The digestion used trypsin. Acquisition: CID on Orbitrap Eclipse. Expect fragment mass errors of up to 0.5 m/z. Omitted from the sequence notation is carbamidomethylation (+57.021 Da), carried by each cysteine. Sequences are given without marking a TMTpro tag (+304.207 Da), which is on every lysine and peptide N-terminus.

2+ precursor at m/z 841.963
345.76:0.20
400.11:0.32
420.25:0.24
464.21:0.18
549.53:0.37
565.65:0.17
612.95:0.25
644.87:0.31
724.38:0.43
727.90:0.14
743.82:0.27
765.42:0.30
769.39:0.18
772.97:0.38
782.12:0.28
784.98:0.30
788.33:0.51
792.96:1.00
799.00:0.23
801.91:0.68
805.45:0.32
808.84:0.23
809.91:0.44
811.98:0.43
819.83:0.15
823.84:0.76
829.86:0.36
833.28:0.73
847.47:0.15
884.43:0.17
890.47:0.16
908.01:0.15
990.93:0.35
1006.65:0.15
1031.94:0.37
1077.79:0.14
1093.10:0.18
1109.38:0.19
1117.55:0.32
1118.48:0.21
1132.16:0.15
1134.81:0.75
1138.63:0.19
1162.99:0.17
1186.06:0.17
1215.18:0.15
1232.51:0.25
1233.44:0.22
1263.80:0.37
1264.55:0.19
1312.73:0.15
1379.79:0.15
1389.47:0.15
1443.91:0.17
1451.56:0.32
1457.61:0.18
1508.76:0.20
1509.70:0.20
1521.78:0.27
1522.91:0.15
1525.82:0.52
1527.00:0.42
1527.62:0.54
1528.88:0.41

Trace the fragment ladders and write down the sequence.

The precursor appears at m/z 841.963 with charge 2+; its neutral mass is 1681.911 Da.

Series: y; read from: C-terminus; start: water plus a proton (19.018):
y2 565.65: +546.63 = a gap that fits K(+304.21) + N (order open)
y4 765.42: +199.77 = a gap that fits A + E, or L/I + S, or T + V (order open)
y6 1006.65: +241.23 = a gap that fits L/I + Q (order open)
y7 1077.79: +71.14 = A
y8 1134.81: +57.02 = G
y9 1263.80: +128.99 = E
Step from the final y ion to the whole peptide (MH+): 419.12 = D with the terminal +304.21

b ladder as read from the N-terminus, with a proton (1.007) as the base:
b1 420.25: +419.24 = D with the terminal +304.21
b2 549.53: +129.28 = E
b ion 805.45: +255.92 = tentatively Q + Q
b ion 1232.51: +427.06 = an unread stretch
Step from the final b ion to the whole peptide (MH+ - H2O): 432.40 = K(+304.21)

Between the cleavages of b 805.45 and y 1006.65, by the precursor mass: 128.17 = Q
Between the cleavages of b 805.45 and y 765.42, by the precursor mass: 113.06 = L/I
Between the cleavages of b 1232.51 and y 565.65, by the precursor mass: 114.23 = N

That gives DEGAQL(199.77 Da)NK; these steps do not settle the rest. L stands for leucine or isoleucine, which have the same mass.

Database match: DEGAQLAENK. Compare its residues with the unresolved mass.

- AE: calculated 200.080, observed 199.77
Calculated mass 1681.913 Da; observed 1681.911 Da.

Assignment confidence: firm
Marked peaks: 565.65 [y2], 765.42 [y4], 1006.65 [y6], 1077.79 [y7], 1134.81 [y8], 1263.80 [y9], 420.25 [b1], 549.53 [b2], 805.45 [b5], 1232.51 [b9], 833.28 [precursor-18^2+], 1233.44 [b9 iso1]